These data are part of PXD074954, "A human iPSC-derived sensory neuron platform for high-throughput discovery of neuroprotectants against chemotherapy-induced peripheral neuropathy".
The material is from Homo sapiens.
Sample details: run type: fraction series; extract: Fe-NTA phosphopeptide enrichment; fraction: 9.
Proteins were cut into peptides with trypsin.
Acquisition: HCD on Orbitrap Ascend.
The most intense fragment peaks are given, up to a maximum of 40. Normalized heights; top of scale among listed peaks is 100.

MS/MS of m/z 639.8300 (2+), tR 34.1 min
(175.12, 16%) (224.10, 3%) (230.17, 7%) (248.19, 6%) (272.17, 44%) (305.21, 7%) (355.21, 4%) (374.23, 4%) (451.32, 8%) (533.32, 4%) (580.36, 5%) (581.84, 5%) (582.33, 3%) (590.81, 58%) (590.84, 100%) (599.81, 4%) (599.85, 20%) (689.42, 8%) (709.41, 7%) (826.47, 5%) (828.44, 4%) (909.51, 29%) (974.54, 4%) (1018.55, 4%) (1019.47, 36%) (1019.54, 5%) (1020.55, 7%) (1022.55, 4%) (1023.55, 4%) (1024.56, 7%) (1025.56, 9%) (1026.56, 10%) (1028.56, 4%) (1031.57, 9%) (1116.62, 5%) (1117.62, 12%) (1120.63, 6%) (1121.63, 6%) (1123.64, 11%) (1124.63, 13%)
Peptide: [+304.2071]-VEGVHT[+79.9663]PR [0.99]
PTMs: a TMTpro tag on the N-terminus and phosphorylation on T6
Chemical formula: C46[13C]7H89N14[15N]2O18P
Calculated mass: 1277.6454 Da
Matched intensity: 43%
Bond coverage: 5 of 7
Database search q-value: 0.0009
Source protein: Phosphofurin acidic cluster sorting protein 1 (PACS1, Q6VY07)
Residues: 499-506
Neutral mass: 1277.645 Da
Residues the ladder does not order: V1-E2, G3-V4
Fragment ions: [(175.12, "y1"), (272.17, "y2"), (305.21, "intact tag"), (355.21, "y3-H3PO4"), (533.32, "b2"), (590.84, "prec-H3PO4^2"), (689.42, "b4"), (826.47, "b5"), (909.51, "b6-H3PO4")]